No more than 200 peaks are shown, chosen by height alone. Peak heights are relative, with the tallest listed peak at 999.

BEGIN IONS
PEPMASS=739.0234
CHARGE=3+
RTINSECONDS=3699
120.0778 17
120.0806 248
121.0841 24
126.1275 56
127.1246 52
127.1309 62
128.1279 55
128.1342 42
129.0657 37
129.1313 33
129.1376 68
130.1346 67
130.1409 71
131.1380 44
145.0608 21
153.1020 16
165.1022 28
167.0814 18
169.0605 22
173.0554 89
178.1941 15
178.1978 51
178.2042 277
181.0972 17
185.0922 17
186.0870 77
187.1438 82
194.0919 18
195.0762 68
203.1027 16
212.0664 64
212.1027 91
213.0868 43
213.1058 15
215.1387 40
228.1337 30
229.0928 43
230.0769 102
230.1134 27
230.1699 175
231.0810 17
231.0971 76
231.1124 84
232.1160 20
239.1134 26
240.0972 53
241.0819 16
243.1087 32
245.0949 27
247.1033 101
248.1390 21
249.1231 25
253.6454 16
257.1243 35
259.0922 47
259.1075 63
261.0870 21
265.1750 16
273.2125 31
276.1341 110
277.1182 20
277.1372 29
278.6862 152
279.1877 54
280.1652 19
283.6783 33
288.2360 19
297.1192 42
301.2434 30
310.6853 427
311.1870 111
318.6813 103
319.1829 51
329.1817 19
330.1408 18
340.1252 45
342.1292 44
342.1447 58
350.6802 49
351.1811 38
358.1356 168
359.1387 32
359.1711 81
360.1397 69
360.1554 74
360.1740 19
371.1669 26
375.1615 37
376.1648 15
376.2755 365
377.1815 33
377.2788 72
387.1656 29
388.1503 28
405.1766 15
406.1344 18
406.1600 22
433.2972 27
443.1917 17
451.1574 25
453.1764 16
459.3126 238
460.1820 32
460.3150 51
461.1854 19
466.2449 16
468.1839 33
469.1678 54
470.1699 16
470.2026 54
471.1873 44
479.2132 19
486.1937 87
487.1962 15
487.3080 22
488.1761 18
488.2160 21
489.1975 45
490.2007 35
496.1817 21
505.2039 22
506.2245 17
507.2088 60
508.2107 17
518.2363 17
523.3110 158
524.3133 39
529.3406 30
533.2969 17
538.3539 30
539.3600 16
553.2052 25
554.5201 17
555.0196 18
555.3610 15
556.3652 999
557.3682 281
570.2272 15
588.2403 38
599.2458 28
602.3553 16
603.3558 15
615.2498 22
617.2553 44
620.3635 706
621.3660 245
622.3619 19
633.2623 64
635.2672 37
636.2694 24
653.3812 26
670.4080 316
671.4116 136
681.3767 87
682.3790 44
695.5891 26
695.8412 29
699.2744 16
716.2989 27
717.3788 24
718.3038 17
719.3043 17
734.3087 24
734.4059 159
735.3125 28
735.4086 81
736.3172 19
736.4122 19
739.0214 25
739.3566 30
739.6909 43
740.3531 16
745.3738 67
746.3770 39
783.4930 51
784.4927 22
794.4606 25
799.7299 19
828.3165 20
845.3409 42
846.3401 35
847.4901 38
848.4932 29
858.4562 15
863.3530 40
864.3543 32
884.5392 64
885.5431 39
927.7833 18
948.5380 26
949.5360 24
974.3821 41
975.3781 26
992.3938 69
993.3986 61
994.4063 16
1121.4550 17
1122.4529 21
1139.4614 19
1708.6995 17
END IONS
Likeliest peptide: DGGQQFTEEFQTLNPM(+15.99)K(+229.16), probability 99%
Monoisotopic mass: 2214.0466 Da | Mass error: +0.8 ppm | Share of listed intensity explained: 67% | Bonds covered: 15 of 16 | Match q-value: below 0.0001 | From protein: Maleylacetoacetate isomerase (Gstz1, Q9WVL0) | Protein positions: 41-57
Annotation:
  556.3652 y3-64
  620.3635 y3
  310.6853 y3^2
  376.2755 y1
  670.4080 y4-64
  557.3682 y3-64 isotope
  120.0806 imm(F)
  621.3660 y3 isotope
  459.3126 y2-64
  230.1699 whole tag
  358.1356 b4
  734.4059 y4
  523.3110 y2
  278.6862 y3-64^2
  671.4116 y4-64 isotope
  311.1870 y3^2 isotope
  230.0769 b3
  173.0554 b2
  486.1937 b5
  359.1711 int. QFT-18
  735.4086 y4 isotope
  377.2788 y1 isotope
  130.1409 reporter ion
  360.1397 int. TEE
  992.3938 b9
  129.1376 reporter ion
  130.1346 reporter ion
  212.0664 b3-18
  633.2623 b6
  884.5392 y6-64
  127.1309 reporter ion
  993.3986 b9 isotope
  507.2088 int. FTEE
  126.1275 reporter ion
  128.1279 reporter ion
  469.1678 b5-17
  279.1877 y3-64^2 isotope
  127.1246 reporter ion
  460.3150 y2-64 isotope
  783.4930 y5-64
  340.1252 b4-18
  131.1380 reporter ion
  342.1292 int. TEE-18
  739.6909 precursor^3 2nd isotope
  845.3409 b8-18
  128.1342 reporter ion
  974.3821 b9-18
  863.3530 b8
  524.3133 y2 isotope
  885.5431 y6-64 isotope
  847.4901 y5
  846.3401 b8-18 isotope
  468.1839 b5-18
  377.1815 int. QFT
  129.1313 reporter ion
  359.1387 int. NPM(+15.99)
  864.3543 b8 isotope
  243.1087 int. GGQ
  739.3566 precursor^3 isotope
  387.1656 int. EFQ-18
  848.4932 y5 isotope
  388.1503 int. EEF-18
  716.2989 b7-18
  948.5380 y6
  975.3781 b9-18 isotope
  371.1669 int. GGQQ
  739.0214 precursor^3
  949.5360 y6 isotope
  121.0841 imm(F) isotope
  717.3788 y4-17
  734.3087 b7
  615.2498 b6-18
  784.4927 y5-64 isotope
  406.1600 int. EEF
  1122.4529 b10-18 isotope
  145.0608 a2
  329.1817 int. TLN
  360.1740 int. QFT-18 isotope
  1139.4614 b10
  736.4122 y4 2nd isotope
  330.1408 a4
  231.0810 b3 isotope
  1121.4550 b10-18
  508.2107 int. FTEE isotope
  506.2245 int. QFTE
  994.4063 b9 2nd isotope
  602.3553 y3-18
  470.1699 b5-17 isotope
  253.6454 y2-17^2
  405.1766 int. EFQ
  487.1962 b5 isotope

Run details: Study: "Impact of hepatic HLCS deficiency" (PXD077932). The biological source of the sample is Mus musculus. For digestion, trypsin was used. Spectra were recorded on Orbitrap Fusion Lumos using HCD fragmentation.